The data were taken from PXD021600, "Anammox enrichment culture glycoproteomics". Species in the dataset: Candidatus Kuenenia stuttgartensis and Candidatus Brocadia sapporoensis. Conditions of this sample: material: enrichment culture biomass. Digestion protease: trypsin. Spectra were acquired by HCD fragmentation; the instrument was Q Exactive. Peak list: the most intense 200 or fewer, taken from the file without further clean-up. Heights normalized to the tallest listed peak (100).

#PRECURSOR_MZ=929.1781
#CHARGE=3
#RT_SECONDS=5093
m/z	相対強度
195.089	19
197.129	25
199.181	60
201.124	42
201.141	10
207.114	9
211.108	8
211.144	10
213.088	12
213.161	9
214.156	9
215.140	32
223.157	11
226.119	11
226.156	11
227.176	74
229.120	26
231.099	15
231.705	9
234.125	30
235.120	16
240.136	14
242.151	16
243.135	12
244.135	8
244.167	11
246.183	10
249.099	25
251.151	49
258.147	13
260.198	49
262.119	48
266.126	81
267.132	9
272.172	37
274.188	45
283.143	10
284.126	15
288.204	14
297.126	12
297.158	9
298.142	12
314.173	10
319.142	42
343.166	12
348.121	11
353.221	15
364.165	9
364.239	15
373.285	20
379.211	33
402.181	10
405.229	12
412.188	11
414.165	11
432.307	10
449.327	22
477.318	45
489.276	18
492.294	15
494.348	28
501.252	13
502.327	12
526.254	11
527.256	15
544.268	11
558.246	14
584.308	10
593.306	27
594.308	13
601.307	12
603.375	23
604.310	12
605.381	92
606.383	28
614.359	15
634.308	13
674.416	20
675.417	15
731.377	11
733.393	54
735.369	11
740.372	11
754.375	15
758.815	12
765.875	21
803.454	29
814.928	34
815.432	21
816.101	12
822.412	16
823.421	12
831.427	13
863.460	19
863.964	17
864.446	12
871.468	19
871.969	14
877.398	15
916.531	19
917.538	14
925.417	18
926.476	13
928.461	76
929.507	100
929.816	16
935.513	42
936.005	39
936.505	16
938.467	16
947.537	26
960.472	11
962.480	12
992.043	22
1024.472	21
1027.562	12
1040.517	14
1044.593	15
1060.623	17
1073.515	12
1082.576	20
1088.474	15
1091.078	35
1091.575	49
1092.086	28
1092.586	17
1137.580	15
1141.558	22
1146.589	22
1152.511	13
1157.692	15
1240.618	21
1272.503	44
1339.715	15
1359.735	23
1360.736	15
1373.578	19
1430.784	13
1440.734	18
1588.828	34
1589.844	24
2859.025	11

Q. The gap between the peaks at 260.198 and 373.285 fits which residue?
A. The two peaks differ by 113.087; this matches leucine or isoleucine (L/I), residue mass 113.084.

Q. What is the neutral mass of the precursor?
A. Computed: 2784.512 Da. Method: (m/z − 1.00728) × 3.

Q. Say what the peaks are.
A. 260.20 (y2+ +LK), 373.29 (y3+ +I), 502.33 (y4+ +E), 603.38 (y5+ +T), 674.42 (y6+ +A), 803.45 (y7+ +E), 916.53 (y8+ +I), 1044.59 (y9+ +Q), 1157.69 (y10+ +L), 1359.74 (y12+ +SD), 1430.78 (y13+ +A), 863.46 (y16++ +HGT), 1091.08 (y21++), 816.10 (y23+++ +HQ), 227.18 (b2+ +IL), 477.32 (b4+ +IH), 605.38 (b5+ +Q), 947.54 (b9+), 1060.62 (b10+ +I), 814.93 (b16++), 871.47 (b17++ +L), 935.51 (b18++ +Q), 992.04 (b19++ +I), 1027.56 (y9-NH3+), 1082.58 (y21-NH3++), 1146.59 (y22-NH3++), 199.18 (a2+), 449.33 (a4+), 314.17 (internal IEA), 364.24 (internal LIH), 379.21 (internal IHQ), 492.29 (internal LIHQ), 593.31 (internal PSTGIH), 594.31 (internal PSTGIH iso1), 606.38 (b5+ iso1), 675.42 (y6+ iso1), 815.43 (b16++ iso1), 863.96 (y16++ iso1), 871.97 (b17++ iso1), 917.54 (y8+ iso1), 1091.58 (y21++ iso1), 1092.09 (y21++ iso2), 1092.59 (y21++ iso3), 1360.74 (y12+ iso1)

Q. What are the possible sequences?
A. ILIHQPSTGIHGTASDLQIEATEILK
Chance of being right: 0.99